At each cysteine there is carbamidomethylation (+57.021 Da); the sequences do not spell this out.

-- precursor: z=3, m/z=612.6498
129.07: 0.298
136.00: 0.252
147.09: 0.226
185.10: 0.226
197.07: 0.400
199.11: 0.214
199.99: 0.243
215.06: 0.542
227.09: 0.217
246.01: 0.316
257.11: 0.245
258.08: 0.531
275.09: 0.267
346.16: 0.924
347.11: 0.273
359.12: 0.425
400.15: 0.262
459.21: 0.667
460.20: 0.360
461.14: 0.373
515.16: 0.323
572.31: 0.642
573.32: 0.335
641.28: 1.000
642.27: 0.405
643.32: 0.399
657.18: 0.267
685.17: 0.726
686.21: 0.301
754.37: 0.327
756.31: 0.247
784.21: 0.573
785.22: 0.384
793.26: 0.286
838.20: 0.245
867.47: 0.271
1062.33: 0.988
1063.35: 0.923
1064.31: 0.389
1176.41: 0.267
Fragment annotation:
129.07 → y(1)-H2O
136.00 → imm Y
147.09 → y(1)
215.06 → a(2)
257.11 → y(2)-H2O
275.09 → y(2)
346.16 → y(3)
459.21 → y(4)
572.31 → y(5)
685.17 → b(5)-H2O
686.21 → b(5)-H2O iso1
756.31 → y(7)
784.21 → b(6)-H2O
Putative peptide: EICYHVYDLALIAQK
Confidence: high
Mods: only the fixed ones; Precursor error: -0.6 ppm; Share of listed intensity explained: 36%; Cleavages seen: 6 of 14; Protein: ATP-binding region, ATPase-like (Tery_4127, Q10X89); Protein's organism: Trichodesmium erythraeum; Neutral mass: 1834.928 Da

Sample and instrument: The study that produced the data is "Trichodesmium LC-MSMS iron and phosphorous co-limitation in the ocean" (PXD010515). Material from Trichodesmium erythraeum IMS101 was analysed. Sample conditions: strain: IMS101. Digestion of the proteins employed trypsin. Acquisition instrument: Orbitrap Fusion. Fragment tolerance: 0.5 m/z.